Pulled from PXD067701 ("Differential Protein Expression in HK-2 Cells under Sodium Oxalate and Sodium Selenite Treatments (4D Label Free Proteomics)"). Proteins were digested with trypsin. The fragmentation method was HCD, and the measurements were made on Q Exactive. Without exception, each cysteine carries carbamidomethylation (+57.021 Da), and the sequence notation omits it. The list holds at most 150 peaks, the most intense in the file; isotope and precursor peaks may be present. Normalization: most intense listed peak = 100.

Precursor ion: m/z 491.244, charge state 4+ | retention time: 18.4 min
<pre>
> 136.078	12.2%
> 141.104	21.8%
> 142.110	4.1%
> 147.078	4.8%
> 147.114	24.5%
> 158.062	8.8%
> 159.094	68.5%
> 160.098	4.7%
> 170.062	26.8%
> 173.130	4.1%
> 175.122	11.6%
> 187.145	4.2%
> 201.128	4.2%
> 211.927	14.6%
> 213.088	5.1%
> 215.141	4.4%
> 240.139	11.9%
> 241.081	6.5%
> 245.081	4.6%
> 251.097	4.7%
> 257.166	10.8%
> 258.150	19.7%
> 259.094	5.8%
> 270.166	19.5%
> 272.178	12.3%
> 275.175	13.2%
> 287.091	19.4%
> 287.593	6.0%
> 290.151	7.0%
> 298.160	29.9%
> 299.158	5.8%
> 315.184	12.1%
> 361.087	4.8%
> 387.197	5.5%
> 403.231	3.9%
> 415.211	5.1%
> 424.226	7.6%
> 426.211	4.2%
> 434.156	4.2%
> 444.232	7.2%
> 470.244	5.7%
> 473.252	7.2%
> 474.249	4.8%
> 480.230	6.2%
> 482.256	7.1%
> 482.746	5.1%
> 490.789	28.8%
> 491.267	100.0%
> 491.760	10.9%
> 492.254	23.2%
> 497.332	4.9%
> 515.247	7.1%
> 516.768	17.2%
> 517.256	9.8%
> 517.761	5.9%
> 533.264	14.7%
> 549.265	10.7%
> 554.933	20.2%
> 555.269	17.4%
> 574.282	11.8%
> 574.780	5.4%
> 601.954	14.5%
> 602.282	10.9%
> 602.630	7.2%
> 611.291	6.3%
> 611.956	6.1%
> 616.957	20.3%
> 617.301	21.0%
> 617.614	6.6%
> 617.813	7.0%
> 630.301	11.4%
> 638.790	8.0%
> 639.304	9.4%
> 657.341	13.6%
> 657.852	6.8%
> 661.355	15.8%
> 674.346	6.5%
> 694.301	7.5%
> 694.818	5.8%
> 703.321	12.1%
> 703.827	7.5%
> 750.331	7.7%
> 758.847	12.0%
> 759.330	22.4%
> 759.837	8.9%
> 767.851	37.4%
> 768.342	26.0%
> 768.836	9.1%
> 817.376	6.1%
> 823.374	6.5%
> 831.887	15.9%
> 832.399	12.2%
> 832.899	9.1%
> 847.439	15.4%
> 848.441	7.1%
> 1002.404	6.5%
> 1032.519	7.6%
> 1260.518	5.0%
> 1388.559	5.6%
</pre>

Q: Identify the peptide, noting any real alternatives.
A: LWKEEEDGQWKEEQK 99%

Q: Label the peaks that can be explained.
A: 147.114 -> y1 +K, 275.175 -> y2 +Q, 533.264 -> y4 +EE, 661.355 -> y5 +K, 847.439 -> y6 +W, 424.226 -> y6^2, 1032.519 -> y8 +GQ, 516.768 -> y8^2, 574.282 -> y9^2 +D, 638.790 -> y10^2 +E, 426.211 -> y10^3, 703.321 -> y11^2 +E, 767.851 -> y12^2 +E, 831.887 -> y13^2 +K, 554.933 -> y13^3, 616.957 -> y14^3 +W, 258.150 -> y2-NH3, 387.197 -> y3-NH3, 515.247 -> y4-H2O, 415.211 -> y6-H2O^2, 694.818 -> y11-NH3^2, 758.847 -> y12-H2O^2, 759.330 -> y12-NH3^2, 823.374 -> y13-NH3^2, 549.265 -> b9-H2O^2, 272.178 -> a2, 245.081 -> internal ED, 259.094 -> internal EE, 315.184 -> internal WK, 444.232 -> internal WKE, 159.094 -> immonium W, 160.098 -> immonium W isotope, 555.269 -> y13^3 isotope, 574.780 -> y9^2 isotope, 703.827 -> y11^2 isotope, 759.837 -> y12-NH3^2 isotope, 848.441 -> y6 isotope